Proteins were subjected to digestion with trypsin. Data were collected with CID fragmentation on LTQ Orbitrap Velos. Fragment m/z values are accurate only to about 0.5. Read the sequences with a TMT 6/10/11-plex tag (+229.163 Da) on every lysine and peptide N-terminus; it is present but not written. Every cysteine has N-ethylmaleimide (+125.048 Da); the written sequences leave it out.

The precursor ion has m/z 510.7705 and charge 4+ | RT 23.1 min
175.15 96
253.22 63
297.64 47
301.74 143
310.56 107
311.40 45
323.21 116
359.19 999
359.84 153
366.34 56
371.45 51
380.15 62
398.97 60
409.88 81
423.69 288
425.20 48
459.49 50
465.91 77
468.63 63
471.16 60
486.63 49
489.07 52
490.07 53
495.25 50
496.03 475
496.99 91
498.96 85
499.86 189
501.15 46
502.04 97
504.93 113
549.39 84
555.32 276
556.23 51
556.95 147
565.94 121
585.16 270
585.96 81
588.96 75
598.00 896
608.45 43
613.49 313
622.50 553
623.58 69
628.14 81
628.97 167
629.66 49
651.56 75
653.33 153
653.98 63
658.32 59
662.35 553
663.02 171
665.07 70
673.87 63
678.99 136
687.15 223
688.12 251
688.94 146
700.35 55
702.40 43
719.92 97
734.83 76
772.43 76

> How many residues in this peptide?
A total of 15 residues.

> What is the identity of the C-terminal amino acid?
It is arginine (R).

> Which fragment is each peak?
y1 +R: 175.15
y5: 555.32
y8^2 +CGR: 498.96
y9^2 +T: 549.39
y10^2 +P: 598.00
y11^2 +E: 662.35
y12^2 +D: 719.92
b3^2 +TRD: 301.74
b4^2 +D: 359.19
b5^2 +E: 423.69
b10^3: 496.03
b4-NH3: 700.35
b13^3 or b3-NH3: 585.16
y5 M+1: 556.23

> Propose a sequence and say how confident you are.
TRDDEPTCGRPLGIR
Chance of being right: 0.99
Competing matches: -

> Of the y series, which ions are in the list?
y1, y5, y8, y9, y10, y11 and y12.

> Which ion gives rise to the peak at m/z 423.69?
m/z: 423.69 | Ion: b5^2 | Description: the first 5 residues (TRDDE), charge 2+